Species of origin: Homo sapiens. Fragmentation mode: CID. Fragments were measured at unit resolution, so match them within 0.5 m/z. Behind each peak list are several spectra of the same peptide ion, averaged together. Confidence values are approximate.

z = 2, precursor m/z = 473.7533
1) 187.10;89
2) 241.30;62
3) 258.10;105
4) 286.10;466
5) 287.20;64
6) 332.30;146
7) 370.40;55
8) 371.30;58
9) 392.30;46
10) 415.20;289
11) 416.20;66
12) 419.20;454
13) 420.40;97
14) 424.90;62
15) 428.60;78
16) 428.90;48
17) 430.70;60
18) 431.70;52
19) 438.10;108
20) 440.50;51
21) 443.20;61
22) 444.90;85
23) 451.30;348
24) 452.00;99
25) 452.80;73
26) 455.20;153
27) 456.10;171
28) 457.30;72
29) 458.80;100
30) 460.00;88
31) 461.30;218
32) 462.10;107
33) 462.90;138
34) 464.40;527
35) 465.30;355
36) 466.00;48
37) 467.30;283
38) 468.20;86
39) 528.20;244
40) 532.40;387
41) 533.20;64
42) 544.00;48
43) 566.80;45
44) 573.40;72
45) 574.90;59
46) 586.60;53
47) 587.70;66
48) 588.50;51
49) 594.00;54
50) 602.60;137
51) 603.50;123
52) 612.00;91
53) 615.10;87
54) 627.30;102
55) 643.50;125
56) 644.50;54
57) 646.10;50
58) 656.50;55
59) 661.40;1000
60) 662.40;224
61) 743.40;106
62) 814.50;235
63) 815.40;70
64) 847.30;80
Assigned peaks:
- 187.10: y2-17
- 258.10: a2
- 286.10: b2
- 332.30: y3
- 415.20: b3
- 416.20: b3 iso1
- 419.20: y4
- 420.40: y4 iso1
- 464.40: precursor-18^2
- 528.20: b4
- 532.40: y5
- 661.40: y6
- 662.40: y6 iso1
- 743.40: b6
- 814.50: b7
- 815.40: b7 iso1
- 847.30: y7
Peptide call: VWELSKAN - 0.99
Mods: none
Formula: C43H67N11O13
Source protein: Antithrombin-III (SERPINC1, P01008)
Taxon: Homo sapiens
Order taken from the database: none